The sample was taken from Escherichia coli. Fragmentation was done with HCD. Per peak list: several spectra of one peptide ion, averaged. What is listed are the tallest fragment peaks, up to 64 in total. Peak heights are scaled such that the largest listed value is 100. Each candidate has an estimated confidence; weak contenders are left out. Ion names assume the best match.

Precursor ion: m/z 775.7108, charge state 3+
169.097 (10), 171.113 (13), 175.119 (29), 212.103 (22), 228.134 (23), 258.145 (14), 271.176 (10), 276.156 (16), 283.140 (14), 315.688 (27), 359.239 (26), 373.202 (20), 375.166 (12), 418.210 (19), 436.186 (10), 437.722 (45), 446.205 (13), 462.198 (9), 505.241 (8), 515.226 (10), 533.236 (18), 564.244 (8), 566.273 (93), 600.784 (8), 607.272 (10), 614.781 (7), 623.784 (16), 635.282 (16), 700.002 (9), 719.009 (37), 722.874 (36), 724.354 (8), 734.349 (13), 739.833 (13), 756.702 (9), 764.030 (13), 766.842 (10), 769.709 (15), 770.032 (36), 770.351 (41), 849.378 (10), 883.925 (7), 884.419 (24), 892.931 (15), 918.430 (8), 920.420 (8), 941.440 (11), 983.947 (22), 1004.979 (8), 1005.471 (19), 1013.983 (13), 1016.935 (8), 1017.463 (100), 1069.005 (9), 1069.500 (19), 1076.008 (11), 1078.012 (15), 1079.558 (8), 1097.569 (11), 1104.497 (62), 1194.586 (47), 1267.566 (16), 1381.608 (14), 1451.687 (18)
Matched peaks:
- y1, 175.119
- y3, 359.239
- y5 2+, 315.688
- y6 2+, 373.202
- y7 2+, 437.722
- y10 2+, 566.273
- y11 2+, 623.784
- y16 2+, 892.931
- y19 2+, 1013.983
- y20 3+, 700.002
- y21 2+, 1078.012
- y21 3+, 719.009
- y22 3+, 756.702
- b2, 171.113
- b3, 228.134
- b12, 1079.558
- b13, 1194.586
- b16, 1451.687
- b20 2+, 983.947
- b22 2+, 1076.008
- y2-NH3, 271.176
- y11-H2O 2+, 614.781
- y16-H2O 2+, 883.925
- y16-NH3 2+, 884.419
- y17-NH3 2+, 941.440
- y19-H2O 2+, 1004.979
- y19-NH3 2+, 1005.471
- y21-H2O 2+, 1069.005
- y21-NH3 2+, 1069.500
- precursor-H2O 3+, 769.709
- precursor-NH3 3+, 770.032
- internal NP, 212.103
- internal ANP, 283.140
Possible peptides:
* GLGAGANPEVGRN[+0.9840]AADEDRDALR, probability 0.99
PTMs: deamidation on N13 | From protein: Cell division protein FtsZ (ftsZ, P0A9A6) | Protein's organism: Escherichia coli | Residues the ladder does not order: G5-N7, P8-R12, A14-D16, R19-D20, A21-L22